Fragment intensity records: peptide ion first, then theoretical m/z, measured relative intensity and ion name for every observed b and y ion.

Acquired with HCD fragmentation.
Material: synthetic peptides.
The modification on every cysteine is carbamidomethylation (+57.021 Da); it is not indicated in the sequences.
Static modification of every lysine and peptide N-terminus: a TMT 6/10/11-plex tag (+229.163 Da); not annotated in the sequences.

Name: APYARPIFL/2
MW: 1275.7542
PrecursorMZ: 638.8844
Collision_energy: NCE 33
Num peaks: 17
132.102 1 y(1)
279.170 18 y(2)
301.207 100 b(1)
394.734 38 b(5)++
398.260 2 b(2)
443.261 2 b(6)++
488.784 4 y(8)++
489.307 9 y(4)
499.803 10 b(7)++
561.323 10 b(3)
573.337 21 b(8)++
632.361 8 b(4)
645.408 2 y(5)
716.445 2 y(6)
788.462 4 b(5)
879.509 3 y(7)
976.561 64 y(8)

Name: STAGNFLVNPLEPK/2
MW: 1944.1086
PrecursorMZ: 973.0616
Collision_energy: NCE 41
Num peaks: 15
317.202 18 b(1)
376.276 20 y(1)
418.250 16 b(2)
473.328 100 y(2)
489.287 13 b(3)
546.308 12 b(4)
602.371 6 y(3)
660.351 39 b(5)
715.455 1 y(4)
807.420 34 b(6)
812.508 8 y(5)
920.504 20 b(7)
926.551 2 y(6)
1019.572 7 b(8)
1133.615 8 b(9)

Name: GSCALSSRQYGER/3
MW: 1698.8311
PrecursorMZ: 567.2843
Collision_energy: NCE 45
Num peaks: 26
175.119 100 y(1)
287.192 10 b(1)
304.162 4 y(2)
361.183 20 y(3)
374.224 26 b(2)
404.707 2 y(6)++
448.223 4 y(7)++
491.739 3 y(8)++
524.246 27 y(4)
524.774 12 b(8)++
534.254 99 b(3)
548.281 3 y(9)++
583.799 4 y(10)++
588.803 5 b(9)++
605.291 90 b(4)
652.305 26 y(5)
663.815 2 y(11)++
670.335 2 b(10)++
698.846 4 b(11)++
707.331 3 y(12)++
718.376 22 b(5)
763.367 9 b(12)++
805.408 11 b(6)
892.440 6 b(7)
895.438 2 y(7)
982.470 1 y(8)

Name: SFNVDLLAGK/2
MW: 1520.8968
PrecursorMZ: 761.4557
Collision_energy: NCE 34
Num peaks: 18
317.202 37 b(1)
376.276 22 y(1)
433.297 60 y(2)
464.271 23 b(2)
504.334 66 y(3)
578.314 38 b(3)
617.418 38 y(4)
677.382 24 b(4)
730.502 66 y(5)
792.409 100 b(5)
845.529 40 y(6)
905.493 32 b(6)
944.598 10 y(7)
1018.577 31 b(7)
1058.641 11 y(8)
1089.614 15 b(8)
1146.636 6 b(9)
1205.709 9 y(9)

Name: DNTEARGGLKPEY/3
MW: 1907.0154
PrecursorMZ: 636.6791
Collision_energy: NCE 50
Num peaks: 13
182.081 14 y(1)
311.124 6 y(2)
345.197 100 b(1)
408.177 29 y(3)
458.738 10 b(6)++
459.240 76 b(2)
515.759 5 b(8)++
560.288 59 b(3)
689.330 74 b(4)
760.367 28 b(5)
765.434 8 y(4)
992.561 7 y(7)
1143.596 10 b(9)

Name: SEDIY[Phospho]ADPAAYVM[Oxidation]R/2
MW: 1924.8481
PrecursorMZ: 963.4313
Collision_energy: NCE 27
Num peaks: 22
175.119 7 y(1)
317.202 5 b(1)
322.154 3 y(2)
421.223 3 y(3)
446.245 9 b(2)
561.272 23 b(3)
584.286 3 y(4)
655.323 3 y(5)
674.356 8 b(4)
823.413 96 y(7)
917.385 4 b(5)
938.440 2 y(8)
988.423 3 b(6)
1009.477 1 y(9)
1103.450 100 b(7)
1252.507 3 y(10)
1271.539 2 b(9)
1342.577 4 b(10)
1365.591 7 y(11)
1480.618 2 y(12)
1505.640 2 b(11)
1604.708 2 b(12)

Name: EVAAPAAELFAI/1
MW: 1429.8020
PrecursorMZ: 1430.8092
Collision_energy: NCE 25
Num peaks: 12
458.281 21 b(2)
529.318 25 b(3)
600.355 100 b(4)
697.408 4 b(5)
768.445 26 b(6)
831.461 35 y(8)
839.482 33 b(7)
902.498 4 y(9)
968.525 55 b(8)
1081.609 64 b(9)
1228.677 68 b(10)
1299.715 49 b(11)

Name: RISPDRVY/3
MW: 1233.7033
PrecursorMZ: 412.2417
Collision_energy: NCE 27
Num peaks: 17
182.081 35 y(1)
193.639 27 b(1)++
250.181 7 b(2)++
281.150 5 y(2)
293.697 21 b(3)++
325.169 22 y(5)++
342.224 2 b(4)++
368.685 3 y(6)++
386.271 3 b(1)
399.737 100 b(5)++
437.251 33 y(3)
477.788 7 b(6)++
552.278 22 y(4)
649.330 94 y(5)
736.362 20 y(6)
798.467 2 b(5)
849.446 9 y(7)

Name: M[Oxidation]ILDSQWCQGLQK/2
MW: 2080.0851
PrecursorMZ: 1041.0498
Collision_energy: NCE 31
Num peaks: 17
376.276 64 y(1)
377.206 27 b(1)
490.290 27 b(2)
504.334 45 y(2)
603.374 18 b(3)
674.440 45 y(4)
718.401 55 b(4)
802.498 18 y(5)
933.491 18 b(6)
962.529 45 y(6)
1119.571 18 b(7)
1148.608 36 y(7)
1276.667 18 y(8)
1363.699 100 y(9)
1478.726 36 y(10)
1591.810 18 y(11)
1705.824 18 b(12)

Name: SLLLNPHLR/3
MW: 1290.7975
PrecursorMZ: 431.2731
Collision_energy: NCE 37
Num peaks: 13
175.119 21 y(1)
213.135 13 y(3)++
261.661 17 y(4)++
288.203 23 y(2)
317.202 27 b(1)
425.262 27 y(3)
430.286 100 b(2)
522.315 65 y(4)
543.370 98 b(3)
636.358 17 y(5)
656.454 21 b(4)
749.442 6 y(6)
770.497 7 b(5)

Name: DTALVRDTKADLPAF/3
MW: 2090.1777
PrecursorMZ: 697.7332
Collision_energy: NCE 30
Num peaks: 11
166.086 14 y(1)
334.176 100 y(3)
345.197 29 b(1)
443.271 14 b(6)++
447.260 57 y(4)
500.785 57 b(7)++
630.366 14 b(4)
822.970 100 b(11)++
823.477 86 y(13)++
874.001 29 y(14)++
879.512 29 b(12)++

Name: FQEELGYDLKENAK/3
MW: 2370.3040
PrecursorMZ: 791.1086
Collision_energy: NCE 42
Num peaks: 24
376.276 68 y(1)
377.239 100 b(1)
447.313 46 y(2)
505.297 71 b(2)
524.332 13 y(5)++
561.356 56 y(3)
580.874 63 y(6)++
634.340 72 b(3)
638.387 9 y(7)++
690.398 49 y(4)
719.919 4 y(8)++
748.430 12 y(9)++
763.382 94 b(4)
804.972 9 y(10)++
841.464 4 b(10)++
869.493 5 y(11)++
876.466 32 b(5)
933.488 28 b(6)
963.006 7 b(12)++
1047.656 6 y(5)
1096.551 9 b(7)
1160.740 5 y(6)
1211.578 28 b(8)
1495.852 4 y(9)

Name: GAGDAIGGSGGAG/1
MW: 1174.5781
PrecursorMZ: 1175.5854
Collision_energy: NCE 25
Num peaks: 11
358.229 12 b(2)
462.194 6 y(7)
530.277 54 b(4)
601.314 97 b(5)
714.398 100 b(6)
771.420 35 b(7)
828.441 32 b(8)
915.473 37 b(9)
972.495 20 b(10)
1029.516 26 b(11)
1100.553 55 b(12)